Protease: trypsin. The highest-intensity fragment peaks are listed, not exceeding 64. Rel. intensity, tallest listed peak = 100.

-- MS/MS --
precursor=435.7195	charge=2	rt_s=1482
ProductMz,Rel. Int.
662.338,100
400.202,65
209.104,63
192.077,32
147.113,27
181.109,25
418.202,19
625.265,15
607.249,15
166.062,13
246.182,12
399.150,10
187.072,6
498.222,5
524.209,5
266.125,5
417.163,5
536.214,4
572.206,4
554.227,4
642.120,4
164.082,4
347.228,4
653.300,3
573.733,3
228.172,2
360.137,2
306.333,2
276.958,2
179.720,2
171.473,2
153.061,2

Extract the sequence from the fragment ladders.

Converting the precursor at m/z 435.7195 (2+) to neutral mass gives 869.424 Da.

The y series goes from the C-terminus, and its starting value is water plus a proton (19.018):
y1 147.113: +128.095 = K
y2 246.182: +99.069 = V
y3 347.228: +101.046 = T
y? 662.338: +315.110 = a gap that may be E + W (this step gives no order)
Step from the last y ion to MH+: 208.09 = a gap that may be A + H (this step gives no order)

b series, N-terminal end first, starting from the mass of a proton (1.007):
b2 209.104: +208.097 = a gap that may be A + H (this step gives no order)
b3 266.125: +57.021 = G
b5 524.209: +258.084 = maybe E + E
b6 625.265: +101.056 = T
From the last b ion to the whole peptide (MH+ - H2O): 227.16 = a gap that may be A + R, or K + V (this step gives no order)

From these steps alone: [gap 208.097]G[gap 258.084]TVK.

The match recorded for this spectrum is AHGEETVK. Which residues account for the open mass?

208.097 = AH (calculated 208.096)
258.084 = EE (calculated 258.085)
Total: 869.424 Da calculated, 869.424 Da from the precursor.

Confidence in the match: 99%
Peak annotations: y6 at 662.338; y7(2+) at 400.202; b2 at 209.104; y1 at 147.113; a2 at 181.109; b6 at 625.265; b6-H2O at 607.249; y2 at 246.182; internal GE at 187.072; b5 at 524.209; b3 at 266.125; internal GEET at 417.163; y3 at 347.228; y2-H2O at 228.172